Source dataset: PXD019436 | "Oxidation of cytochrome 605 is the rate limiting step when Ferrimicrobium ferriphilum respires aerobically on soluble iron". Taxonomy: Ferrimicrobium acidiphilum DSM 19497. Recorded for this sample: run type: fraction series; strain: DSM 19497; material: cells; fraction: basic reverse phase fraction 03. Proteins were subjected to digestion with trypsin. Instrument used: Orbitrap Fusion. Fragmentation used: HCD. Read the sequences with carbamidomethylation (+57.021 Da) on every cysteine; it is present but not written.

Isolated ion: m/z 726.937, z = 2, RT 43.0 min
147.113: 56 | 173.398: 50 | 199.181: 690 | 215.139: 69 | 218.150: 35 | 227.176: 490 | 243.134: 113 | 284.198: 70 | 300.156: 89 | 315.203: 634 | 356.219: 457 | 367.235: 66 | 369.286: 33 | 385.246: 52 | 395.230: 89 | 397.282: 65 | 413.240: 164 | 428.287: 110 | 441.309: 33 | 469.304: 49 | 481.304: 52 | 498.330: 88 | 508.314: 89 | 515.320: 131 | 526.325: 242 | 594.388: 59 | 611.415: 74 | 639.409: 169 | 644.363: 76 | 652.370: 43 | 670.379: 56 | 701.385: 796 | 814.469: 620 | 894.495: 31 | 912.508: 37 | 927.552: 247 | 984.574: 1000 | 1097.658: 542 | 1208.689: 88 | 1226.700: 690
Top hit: LIELGLLGESLPAK - 99%
Chemical formula: C67H117N15O20
Theoretical neutral mass: 1451.8599 Da
Intensity explained: 93%
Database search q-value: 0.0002
Precursor neutral mass: 1451.859 Da
Peak labels: 147.113 -> y1, 218.150 -> y2, 315.203 -> y3, 428.287 -> y4, 515.320 -> y5, 644.363 -> y6, 701.385 -> y7, 814.469 -> y8, 927.552 -> y9, 984.574 -> y10, 1097.658 -> y11, 1226.700 -> y12, 227.176 -> b2, 356.219 -> b3, 469.304 -> b4, 526.325 -> b5, 639.409 -> b6, 1208.689 -> y12-H2O, 508.314 -> b5-H2O, 199.181 -> a2, 441.309 -> a4, 498.330 -> a5, 611.415 -> a6, 215.139 -> int IE-CO, 243.134 -> int IE, 284.198 -> int LGL, 300.156 -> int ELG, 397.282 -> int LGLL, 413.240 -> int IELG